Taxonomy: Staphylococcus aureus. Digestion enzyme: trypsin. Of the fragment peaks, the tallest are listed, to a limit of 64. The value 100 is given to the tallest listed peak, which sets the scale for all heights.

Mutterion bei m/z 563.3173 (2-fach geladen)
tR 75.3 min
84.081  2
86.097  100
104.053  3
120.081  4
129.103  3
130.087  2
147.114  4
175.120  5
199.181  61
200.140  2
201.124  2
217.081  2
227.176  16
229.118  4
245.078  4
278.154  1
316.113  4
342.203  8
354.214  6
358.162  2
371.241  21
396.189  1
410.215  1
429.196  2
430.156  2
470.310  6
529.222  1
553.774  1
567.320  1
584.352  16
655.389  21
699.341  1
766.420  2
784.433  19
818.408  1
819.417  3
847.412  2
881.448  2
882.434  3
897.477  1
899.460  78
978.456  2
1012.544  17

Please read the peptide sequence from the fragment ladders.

Precursor (2+) at m/z 563.3173: neutral mass 1124.620 Da.

Reading the y ions from the C-terminus, with water plus a proton (19.018) as the start:
y1 175.120: +156.102 = R
y3 371.241: +196.121 = maybe P + V; order not shown
y4 470.310: +99.069 = V
y5 584.352: +114.042 = N
y6 655.389: +71.037 = A
y7 784.433: +129.044 = E
y8 899.460: +115.027 = D
y9 1012.544: +113.084 = L/I
From: last y ion; to: whole peptide (MH+); difference: 113.08 = L/I

b fragments, read from the N-terminus, starting with one proton (1.007):
b2 227.176: +226.169 = a mass that would fit L/I + L/I
b3 342.203: +115.027 = D

The steps fix LLDEANV[196.121 Da]R, where a mass stands for residues that they leave open. Any L could be I.

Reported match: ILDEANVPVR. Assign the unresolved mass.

196.121 = PV (calculated 196.121)
Its calculated mass is 1124.619 Da, and the precursor gives 1124.620.

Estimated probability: 0.99
Labelled peaks:
L/I immonium 86.10
y8 899.46
a2 199.18
y6 655.39
y3 371.24
y7 784.43
y9 1012.54
b2 227.18
y5 584.35
b3 342.20
y3-NH3 354.21
y4 470.31
y1 175.12
internal DE 245.08
internal LD 229.12
internal DEA 316.11
y8-NH3 882.43
internal LDEA 429.20
y7-H2O 766.42
internal LDE 358.16
internal DE-CO 217.08
internal LD-CO 201.12
y8-H2O 881.45
internal DEAN 430.16
y5-NH3 567.32